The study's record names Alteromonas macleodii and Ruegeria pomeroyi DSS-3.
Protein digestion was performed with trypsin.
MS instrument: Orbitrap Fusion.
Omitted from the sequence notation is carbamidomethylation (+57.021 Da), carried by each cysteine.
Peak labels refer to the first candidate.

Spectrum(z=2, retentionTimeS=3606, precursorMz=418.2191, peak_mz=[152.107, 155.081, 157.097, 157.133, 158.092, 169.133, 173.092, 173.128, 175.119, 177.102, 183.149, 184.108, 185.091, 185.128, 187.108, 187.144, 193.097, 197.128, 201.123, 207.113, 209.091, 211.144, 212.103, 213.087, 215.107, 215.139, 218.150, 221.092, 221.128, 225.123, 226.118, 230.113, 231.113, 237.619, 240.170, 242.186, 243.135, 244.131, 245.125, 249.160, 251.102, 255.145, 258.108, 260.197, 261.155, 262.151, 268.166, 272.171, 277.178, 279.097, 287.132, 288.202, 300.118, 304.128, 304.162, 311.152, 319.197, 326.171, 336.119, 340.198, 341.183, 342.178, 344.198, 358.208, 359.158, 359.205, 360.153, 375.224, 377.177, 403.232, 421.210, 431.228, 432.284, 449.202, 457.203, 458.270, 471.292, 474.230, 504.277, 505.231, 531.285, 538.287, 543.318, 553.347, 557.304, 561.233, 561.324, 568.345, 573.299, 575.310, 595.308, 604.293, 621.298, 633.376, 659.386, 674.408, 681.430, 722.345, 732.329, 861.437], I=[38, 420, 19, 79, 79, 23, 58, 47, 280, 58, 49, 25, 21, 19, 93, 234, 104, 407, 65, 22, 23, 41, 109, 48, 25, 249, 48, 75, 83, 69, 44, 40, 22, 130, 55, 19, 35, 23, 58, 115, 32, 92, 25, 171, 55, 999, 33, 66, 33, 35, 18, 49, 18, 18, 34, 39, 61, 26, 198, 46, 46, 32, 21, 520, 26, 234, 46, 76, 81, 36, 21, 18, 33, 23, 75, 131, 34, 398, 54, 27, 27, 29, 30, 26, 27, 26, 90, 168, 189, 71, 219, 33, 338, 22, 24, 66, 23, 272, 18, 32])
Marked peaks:
175.12 y1
262.15 y2
377.18 y3
474.23 y4
237.62 y4²⁺
621.30 y5
311.15 y5²⁺
722.35 y6
215.14 b2
158.09 y1-NH3
245.13 y2-NH3
360.15 y3-NH3
457.20 y4-NH3
197.13 b2-H2O
344.20 b3-H2O
187.14 a2
185.09 internal PD-CO
213.09 internal PD
300.12 internal PDS
Best match: ITFPDSR
Chance of being right: 99%
Modifications: none
Molecular formula: C37H58N10O12
Calculated monoisotopic mass: 834.4236 Da
Protein: Uncharacterized protein (SPO3137, Q5LNR6)
Apparently also in the isolation window: GPIPLPNK (2+, m/z 418.25): b2 155.08, y2 261.16, b3 268.17, y3 358.21, y4 471.29, y5 568.35, y6 681.43